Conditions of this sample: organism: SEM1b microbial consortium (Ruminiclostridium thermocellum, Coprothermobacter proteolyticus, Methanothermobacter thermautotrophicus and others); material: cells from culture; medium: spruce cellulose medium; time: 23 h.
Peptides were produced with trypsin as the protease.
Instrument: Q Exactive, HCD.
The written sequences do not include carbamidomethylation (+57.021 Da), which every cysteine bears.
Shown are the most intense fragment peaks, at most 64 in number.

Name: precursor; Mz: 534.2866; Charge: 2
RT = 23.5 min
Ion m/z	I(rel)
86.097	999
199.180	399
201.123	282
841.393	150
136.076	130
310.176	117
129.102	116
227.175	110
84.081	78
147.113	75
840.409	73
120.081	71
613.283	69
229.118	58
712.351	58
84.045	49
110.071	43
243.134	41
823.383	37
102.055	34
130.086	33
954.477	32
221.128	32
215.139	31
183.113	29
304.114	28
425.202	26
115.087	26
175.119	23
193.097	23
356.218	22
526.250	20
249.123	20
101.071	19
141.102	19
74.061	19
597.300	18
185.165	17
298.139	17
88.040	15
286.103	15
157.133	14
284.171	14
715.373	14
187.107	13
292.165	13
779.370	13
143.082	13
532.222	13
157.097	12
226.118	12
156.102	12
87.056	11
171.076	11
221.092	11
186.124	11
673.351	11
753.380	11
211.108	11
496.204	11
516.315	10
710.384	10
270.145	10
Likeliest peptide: IIEVSTDYK, 99%
Modifications: none
Formula: C48H78N10O17
Theoretical neutral mass: 1066.5546 Da
Error: +3.7 ppm
Share of listed intensity explained: 83%
Bond coverage: 8 of 8
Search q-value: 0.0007
Protein match: Stage 0 sporulation protein A homolog (Cthe_0725, A3DDD1)
Residues: 5-13
Protein's organism: Acetivibrio thermocellus
Order not shown by the fragments: none
Ions assigned:
86.10 immonium L/I
199.18 a2+
201.12 int(EV-CO)
841.39 y7+
136.08 immonium Y
310.18 y2+
129.10 y1-H2O+
227.18 b2+
84.08 immonium K-NH3
147.11 y1+
613.28 y5+
229.12 int(EV)
712.35 y6+
84.05 immonium E-H2O
243.13 int(IE)
823.38 y7-H2O+
102.06 immonium E
130.09 y1-NH3+
954.48 y8+
215.14 int(IE-CO)
304.11 int(STD)
425.20 y3+
356.22 b3+
526.25 y4+
74.06 immonium T
298.14 y5-H2O++
88.04 immonium D
286.10 int(STD-H2O)
187.11 int(VS)
292.17 y2-H2O+
211.11 int(EV-H2O)